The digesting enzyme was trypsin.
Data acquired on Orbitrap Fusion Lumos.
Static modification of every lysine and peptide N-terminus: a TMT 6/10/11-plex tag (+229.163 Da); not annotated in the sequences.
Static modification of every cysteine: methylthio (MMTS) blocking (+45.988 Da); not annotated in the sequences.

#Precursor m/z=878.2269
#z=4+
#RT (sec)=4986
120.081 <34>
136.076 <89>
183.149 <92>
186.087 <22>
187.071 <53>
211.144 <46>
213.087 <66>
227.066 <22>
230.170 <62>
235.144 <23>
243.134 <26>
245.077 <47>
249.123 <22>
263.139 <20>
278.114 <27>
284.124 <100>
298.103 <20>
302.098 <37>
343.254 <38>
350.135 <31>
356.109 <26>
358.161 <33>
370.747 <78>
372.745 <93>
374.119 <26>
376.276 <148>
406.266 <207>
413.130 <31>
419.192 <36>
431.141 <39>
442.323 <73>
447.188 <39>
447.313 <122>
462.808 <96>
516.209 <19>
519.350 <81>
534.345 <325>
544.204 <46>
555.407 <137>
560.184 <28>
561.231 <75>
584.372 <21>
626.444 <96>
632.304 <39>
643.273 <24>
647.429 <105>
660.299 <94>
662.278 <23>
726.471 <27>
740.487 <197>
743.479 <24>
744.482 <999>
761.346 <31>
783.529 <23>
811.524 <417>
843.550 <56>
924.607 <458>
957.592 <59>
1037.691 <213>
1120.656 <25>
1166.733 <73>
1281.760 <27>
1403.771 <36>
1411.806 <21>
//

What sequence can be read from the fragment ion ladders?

Precursor: m/z 878.2269; charge: 4+; neutral mass: 3508.878 Da.

y ladder from the C-terminus, baseline water + proton = 19.018:
y1 376.276: +357.258 = K(+229.16)
y2 447.313: +71.037 = A
y3 534.345: +87.032 = S
y4 647.429: +113.084 = L/I
y5 744.482: +97.053 = P
y6 843.550: +99.068 = V
y7 957.592: +114.042 = N
y8 1120.656: +163.064 = Y
y ion 1403.771: +283.115 = a gap consistent with P + W
Subtract the last y ion from the whole peptide (MH+): 2106.11 = unidentified residues

Start at 1.007 (a proton) and follow the b series from the N-terminus:
b1 343.254: +342.247 = L/I with the terminal +229.16
b2 442.323: +99.069 = V
b3 555.407: +113.084 = L/I
b4 626.444: +71.037 = A
b5 740.487: +114.043 = N
b6 811.524: +71.037 = A
b7 924.607: +113.083 = L/I
b8 1037.691: +113.084 = L/I
b9 1166.733: +129.042 = E
b10 1281.760: +115.027 = D

Across the two ladders, b 1281.760 to the complement of y 1403.771: 825.36 = unidentified residues

From these steps alone: LVLANALLED(825.36 Da)(283.115 Da)YNVPLSAK. I and L are not distinguished.

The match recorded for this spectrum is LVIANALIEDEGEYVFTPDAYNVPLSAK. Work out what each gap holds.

EGEYVFT accounts for the 825.36 gap (calc. 825.354).
PDA accounts for the 283.115 gap (calc. 283.117).
Its calculated mass is 3508.875 Da, and the precursor gives 3508.878.

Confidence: firm
What each peak is:
120.081: imm. F
136.076: imm. Y
183.149: int PL-CO
186.087: int AN
187.071: int EG
211.144: int PL
213.087: int PD
227.066: int ED-H2O
230.170: intact tag
235.144: int YV-CO
243.134: int IE
245.077: int ED
249.123: int FT
263.139: int YV
278.114: int YN
284.124: int PDA
302.098: int DEG
343.254: b1
350.135: int GEY
356.109: int EDE-H2O
358.161: int IED
372.745: y5 2+
374.119: int EDE
376.276: y1
431.141: int EDEG
442.323: b2
447.188: int PDAY
447.313: y2
534.345: y3
555.407: b3
561.231: int PDAYN
626.444: b4
647.429: y4
660.299: int PDAYNV
726.471: y5-H2O
740.487: b5
744.482: y5
783.529: a6
811.524: b6
843.550: y6
924.607: b7
957.592: y7
1037.691: b8
1120.656: y8
1166.733: b9
1281.760: b10
1403.771: y11